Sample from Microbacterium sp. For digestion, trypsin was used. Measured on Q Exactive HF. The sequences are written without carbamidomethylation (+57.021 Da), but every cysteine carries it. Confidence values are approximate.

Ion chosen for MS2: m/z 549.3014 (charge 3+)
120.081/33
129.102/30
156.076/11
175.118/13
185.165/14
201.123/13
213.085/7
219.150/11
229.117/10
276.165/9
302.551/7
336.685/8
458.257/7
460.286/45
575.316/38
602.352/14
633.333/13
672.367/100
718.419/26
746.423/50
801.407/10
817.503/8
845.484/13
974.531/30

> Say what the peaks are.
120.081 -> Imm-F, 175.118 -> y1, 201.123 -> internal-SI, 213.085 -> internal-PD, 229.117 -> internal-VE, 276.165 -> y2, 336.685 -> y6^2, 460.286 -> y4, 575.316 -> y5, 633.333 -> b5, 672.367 -> y6, 718.419 -> a6, 746.423 -> b6, 801.407 -> y7, 845.484 -> b7, 974.531 -> b8

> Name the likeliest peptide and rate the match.
FLRESIVEPDAITR
ID confidence: firm

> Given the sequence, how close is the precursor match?
The mass error is -0.7 ppm, as the calculated m/z is 549.3018.

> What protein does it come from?
Class I SAM-dependent methyltransferase (PWF71_10995, A0AAJ5SHE0, Microbacterium maritypicum), residues 10 to 23 (other genes whose proteins hold it: 2).

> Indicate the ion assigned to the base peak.
m/z 672.367 corresponds to y6, i.e. the last 6 residues (PDAITR), charge 1+.

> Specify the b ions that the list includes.
b5, b6, b7 and b8.